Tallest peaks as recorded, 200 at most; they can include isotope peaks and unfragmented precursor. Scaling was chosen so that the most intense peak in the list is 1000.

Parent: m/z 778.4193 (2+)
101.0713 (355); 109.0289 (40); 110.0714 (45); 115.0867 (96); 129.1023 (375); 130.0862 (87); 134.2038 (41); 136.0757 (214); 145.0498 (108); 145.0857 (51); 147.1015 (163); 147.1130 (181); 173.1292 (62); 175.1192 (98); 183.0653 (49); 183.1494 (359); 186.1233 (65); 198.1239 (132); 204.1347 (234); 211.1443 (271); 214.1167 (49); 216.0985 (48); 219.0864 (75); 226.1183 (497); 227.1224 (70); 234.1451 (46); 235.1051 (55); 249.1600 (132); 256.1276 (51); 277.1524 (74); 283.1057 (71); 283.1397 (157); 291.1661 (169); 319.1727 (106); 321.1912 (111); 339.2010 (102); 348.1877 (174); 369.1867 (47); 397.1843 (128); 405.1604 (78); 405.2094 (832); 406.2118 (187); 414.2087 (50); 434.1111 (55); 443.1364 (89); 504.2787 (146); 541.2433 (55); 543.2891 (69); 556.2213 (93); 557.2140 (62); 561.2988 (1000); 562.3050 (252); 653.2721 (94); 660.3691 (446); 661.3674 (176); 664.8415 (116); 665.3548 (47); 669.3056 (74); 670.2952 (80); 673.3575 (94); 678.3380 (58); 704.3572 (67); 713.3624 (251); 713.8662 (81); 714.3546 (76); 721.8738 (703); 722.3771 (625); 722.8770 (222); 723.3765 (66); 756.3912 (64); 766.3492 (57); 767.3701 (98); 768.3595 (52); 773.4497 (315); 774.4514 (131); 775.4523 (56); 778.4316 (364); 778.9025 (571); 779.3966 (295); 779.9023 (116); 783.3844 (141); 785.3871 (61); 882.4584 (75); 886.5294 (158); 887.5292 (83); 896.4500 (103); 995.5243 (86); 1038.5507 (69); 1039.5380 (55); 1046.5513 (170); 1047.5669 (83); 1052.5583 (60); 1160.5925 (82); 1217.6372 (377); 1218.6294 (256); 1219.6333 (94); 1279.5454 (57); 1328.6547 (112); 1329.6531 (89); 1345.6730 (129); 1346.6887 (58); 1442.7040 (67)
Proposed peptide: LPQGNC(cam)LLVGVGGSGK
Match confidence: 0.99
Lower-ranked matches: none
Calculated mass: 1554.8188 Da; Explained intensity: 70%; Cleavages seen: 15 of 15; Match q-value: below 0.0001; Neutral mass: 1554.824 Da
Peak assignments: 147.1130 y1 +K, 204.1347 y2 +G, 291.1661 y3 +S, 348.1877 y4 +G, 405.2094 y5 +G, 504.2787 y6 +V, 561.2988 y7 +G, 660.3691 y8 +V, 773.4497 y9 +L, 886.5294 y10 +L, 1046.5513 y11 +C(cam), 1160.5925 y12 +N, 1217.6372 y13 +G, 1345.6730 y14 +Q, 673.3575 y14++, 721.8738 y15++ +P, 211.1443 b2 +LP, 339.2010 b3 +Q, 670.2952 b6 +GNC(cam), 783.3844 b7 +L, 896.4500 b8 +L, 995.5243 b9 +V, 1052.5583 b10 +G, 129.1023 y1-H2O, 130.0862 y1-NH3, 186.1233 y2-H2O, 543.2891 y7-H2O, 1328.6547 y14-NH3, 664.8415 y14-NH3++, 713.3624 y15-NH3++, 321.1912 b3-H2O, 653.2721 b6-NH3, 766.3492 b7-NH3, 183.1494 a2, 198.1239 PQ-CO internal, 214.1167 GVG internal, 226.1183 PQ internal, 283.1397 PQG internal, 397.1843 PQGN internal, 557.2140 PQGNC(cam) internal, 101.0713 imm. Q, 227.1224 PQ internal isotope, 406.2118 y5 isotope, 562.3050 y7 isotope, 661.3674 y8 isotope, 713.8662 y15-NH3++ isotope, 722.3771 y15++ isotope, 722.8770 y15++ 2nd isotope, 723.3765 y15++ 3rd isotope, 774.4514 y9 isotope, 775.4523 y9 2nd isotope, 887.5292 y10 isotope, 1329.6531 y14-NH3 isotope

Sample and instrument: The sample was obtained from Chlamydomonas reinhardtii. Conditions of this sample: strain: 21gr (CC-1690, mt+); genotype: wild type; material: cilia. Enzymatic digestion was performed using trypsin. Mass spectrometer Q Exactive HF, fragmentation HCD.